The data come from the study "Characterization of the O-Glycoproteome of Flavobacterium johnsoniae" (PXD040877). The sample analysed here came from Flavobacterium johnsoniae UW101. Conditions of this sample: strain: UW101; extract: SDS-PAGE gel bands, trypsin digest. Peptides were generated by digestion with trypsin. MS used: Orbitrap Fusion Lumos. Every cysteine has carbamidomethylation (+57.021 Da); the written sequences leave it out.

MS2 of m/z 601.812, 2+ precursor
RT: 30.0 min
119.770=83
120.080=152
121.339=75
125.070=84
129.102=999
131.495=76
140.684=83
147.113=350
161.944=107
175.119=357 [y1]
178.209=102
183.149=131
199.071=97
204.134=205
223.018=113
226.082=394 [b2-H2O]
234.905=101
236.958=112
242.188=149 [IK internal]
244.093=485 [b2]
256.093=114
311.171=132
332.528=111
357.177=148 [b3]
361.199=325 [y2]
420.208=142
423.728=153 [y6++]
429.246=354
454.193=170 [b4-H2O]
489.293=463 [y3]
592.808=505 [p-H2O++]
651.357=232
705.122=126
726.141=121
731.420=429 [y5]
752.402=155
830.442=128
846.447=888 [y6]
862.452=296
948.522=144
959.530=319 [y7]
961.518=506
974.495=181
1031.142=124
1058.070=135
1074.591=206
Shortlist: {"ENLDEIKWR": 0.99}
Elemental formula: C53H83N15O17 | Calculated mass: 1201.6091 Da | Matched intensity: 44% | Bonds covered: 6 of 8 | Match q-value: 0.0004 | Measured neutral mass: 1201.609 Da